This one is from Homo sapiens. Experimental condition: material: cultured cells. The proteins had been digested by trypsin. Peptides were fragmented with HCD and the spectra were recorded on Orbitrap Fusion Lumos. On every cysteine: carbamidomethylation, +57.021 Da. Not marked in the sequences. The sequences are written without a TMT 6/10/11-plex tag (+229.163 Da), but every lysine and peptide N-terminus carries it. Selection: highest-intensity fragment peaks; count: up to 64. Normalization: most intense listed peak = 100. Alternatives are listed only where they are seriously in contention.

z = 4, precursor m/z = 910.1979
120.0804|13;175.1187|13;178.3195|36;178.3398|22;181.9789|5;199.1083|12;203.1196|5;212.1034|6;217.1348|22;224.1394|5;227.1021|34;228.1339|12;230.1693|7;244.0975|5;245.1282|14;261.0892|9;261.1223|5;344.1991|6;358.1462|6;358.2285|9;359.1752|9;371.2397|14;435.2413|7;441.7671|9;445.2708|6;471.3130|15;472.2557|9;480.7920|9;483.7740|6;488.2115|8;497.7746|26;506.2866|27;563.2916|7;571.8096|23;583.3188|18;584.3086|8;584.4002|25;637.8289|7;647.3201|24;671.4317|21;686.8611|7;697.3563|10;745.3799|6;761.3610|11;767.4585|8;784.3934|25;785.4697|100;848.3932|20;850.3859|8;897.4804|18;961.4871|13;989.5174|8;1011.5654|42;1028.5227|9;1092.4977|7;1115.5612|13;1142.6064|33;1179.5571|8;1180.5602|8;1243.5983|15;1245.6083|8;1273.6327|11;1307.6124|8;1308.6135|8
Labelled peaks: imm(F) = 120.08; y1 = 175.12; int. PE-CO = 199.11; int. NP = 212.10; int. PF-CO = 217.13; int. PE = 227.10; int. VQ = 228.13; intact tag = 230.17; int. PF = 245.13; int. EM = 261.09; int. PFV = 344.20; int. PEM = 358.15; b1 = 358.23; int. MVQ = 359.18; y3-CH4SO = 371.24; y3 = 435.24; b2 = 471.31; int. MVQI = 472.26; int. ENPF = 488.21; y5-CH4SO = 583.32; b3 = 584.40; y5 = 647.32; b4 = 671.43; y6 = 761.36; b5-H2O = 767.46; y7-CH4SO = 784.39; b5 = 785.47; y7 = 848.39; y8-CH4SO = 897.48; y8 = 961.49; b7 = 1011.57; y9-CH4SO = 1028.52; y9 = 1092.50; b8 = 1142.61; y10 = 1179.56; y10 M+1 = 1180.56; b9 = 1273.63; y11 = 1307.61; y11 M+1 = 1308.61
Possible sequences:
#1 QLLSNPEMMVQIMENPFVQSMLSNPDLM(ox)R - secure, 99%
Calculated monoisotopic mass: 3636.7685 Da
Mass error: -1.7 ppm
Share of listed intensity explained: 69%
Cleavages seen: 17 of 28
Protein's organism: Homo sapiens
Residues whose order the peaks leave open: P6-E7, V10-V18, P25-D26, L27-M28